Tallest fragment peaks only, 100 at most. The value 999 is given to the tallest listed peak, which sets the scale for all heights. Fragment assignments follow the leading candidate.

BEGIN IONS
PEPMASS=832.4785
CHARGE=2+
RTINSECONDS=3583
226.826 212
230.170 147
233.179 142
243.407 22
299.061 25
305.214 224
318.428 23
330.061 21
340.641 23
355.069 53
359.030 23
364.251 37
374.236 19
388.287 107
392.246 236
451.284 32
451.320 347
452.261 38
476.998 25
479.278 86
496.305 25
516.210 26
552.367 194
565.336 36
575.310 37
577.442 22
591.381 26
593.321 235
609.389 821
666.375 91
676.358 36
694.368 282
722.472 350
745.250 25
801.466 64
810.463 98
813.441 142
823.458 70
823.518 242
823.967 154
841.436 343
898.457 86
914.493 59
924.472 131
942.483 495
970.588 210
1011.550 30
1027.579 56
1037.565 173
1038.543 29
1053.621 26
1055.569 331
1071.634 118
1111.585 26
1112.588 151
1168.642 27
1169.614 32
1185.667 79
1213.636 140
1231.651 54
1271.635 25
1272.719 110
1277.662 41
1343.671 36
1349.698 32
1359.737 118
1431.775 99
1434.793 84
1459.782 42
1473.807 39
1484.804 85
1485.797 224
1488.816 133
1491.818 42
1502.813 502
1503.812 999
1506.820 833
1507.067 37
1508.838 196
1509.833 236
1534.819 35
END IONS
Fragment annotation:
* 305.214 = whole tag
* 364.251 = a1
* 392.246 = b1
* 451.284 = a2
* 451.320 = y1
* 479.278 = b2
* 552.367 = y2
* 575.310 = b3-H2O
* 591.381 = y3-H2O
* 593.321 = b3
* 609.389 = y3
* 666.375 = a4
* 676.358 = b4-H2O
* 694.368 = b4
* 722.472 = y4
* 813.441 = a5
* 823.518 = y5
* 823.967 = precursor-NH3++
* 841.436 = b5
* 914.493 = a6
* 924.472 = b6-H2O
* 942.483 = b6
* 970.588 = y6
* 1027.579 = a7
* 1037.565 = b7-H2O
* 1038.543 = b7-NH3
* 1053.621 = y7-H2O
* 1055.569 = b7
* 1071.634 = y7
* 1112.588 = b8
* 1168.642 = y8-NH3
* 1213.636 = b9
* 1272.719 = y9
Candidate: [TMTpro]-SSNTFTLGTK[TMTpro] [almost certain]
Mods: a TMTpro tag on the N-terminus and a TMTpro tag on K10
Theoretical neutral mass: 1662.9438 Da
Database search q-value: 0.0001
Neutral mass: 1662.942 Da

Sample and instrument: Proteolysis: trypsin. Analysis was carried out on Orbitrap Fusion Lumos.